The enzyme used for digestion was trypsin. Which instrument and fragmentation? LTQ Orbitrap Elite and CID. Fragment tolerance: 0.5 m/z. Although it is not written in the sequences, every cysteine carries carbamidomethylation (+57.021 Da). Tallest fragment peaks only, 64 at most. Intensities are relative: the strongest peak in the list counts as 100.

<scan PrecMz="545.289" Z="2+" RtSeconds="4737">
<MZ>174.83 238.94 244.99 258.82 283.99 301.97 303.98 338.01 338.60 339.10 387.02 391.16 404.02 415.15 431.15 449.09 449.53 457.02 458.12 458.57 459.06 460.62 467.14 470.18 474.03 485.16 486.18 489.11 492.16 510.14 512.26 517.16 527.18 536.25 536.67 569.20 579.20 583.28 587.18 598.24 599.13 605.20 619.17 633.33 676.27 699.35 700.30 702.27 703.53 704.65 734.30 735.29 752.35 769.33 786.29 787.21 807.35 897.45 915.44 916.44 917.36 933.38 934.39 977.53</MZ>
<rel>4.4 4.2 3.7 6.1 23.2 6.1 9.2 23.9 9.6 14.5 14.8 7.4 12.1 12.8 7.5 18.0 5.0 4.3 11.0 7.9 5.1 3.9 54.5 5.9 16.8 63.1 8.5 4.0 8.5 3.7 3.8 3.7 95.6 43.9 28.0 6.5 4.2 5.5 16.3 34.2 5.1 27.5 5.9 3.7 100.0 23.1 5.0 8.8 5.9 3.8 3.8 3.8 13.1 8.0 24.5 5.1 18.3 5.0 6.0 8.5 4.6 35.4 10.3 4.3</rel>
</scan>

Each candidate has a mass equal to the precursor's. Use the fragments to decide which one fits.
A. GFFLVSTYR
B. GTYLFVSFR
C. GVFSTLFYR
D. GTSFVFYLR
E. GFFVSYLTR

C. b and y ions that find a matching peak: 5 for A, 3 for B, 15 for C, 5 for D and 3 for E.

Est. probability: 0.99
Explained peaks: 303.98 b3+, 338.01 y2+, 391.16 b4+, 467.14 y3-H2O+ or y7++, 485.16 y3+, 486.18 y3+ iso1, 492.16 b5+, 536.25 prec-H2O++, 587.18 b6-H2O+, 598.24 y4+, 599.13 y4+ iso1, 605.20 b6+, 699.35 y5+, 700.30 y5+ iso1, 734.30 b7-H2O+, 752.35 b7+, 769.33 y6-NH3+, 786.29 y6+, 787.21 y6+ iso1, 897.45 b8-H2O+, 916.44 y7-NH3+, 917.36 y7-NH3+ iso1, 933.38 y7+, 934.39 y7+ iso1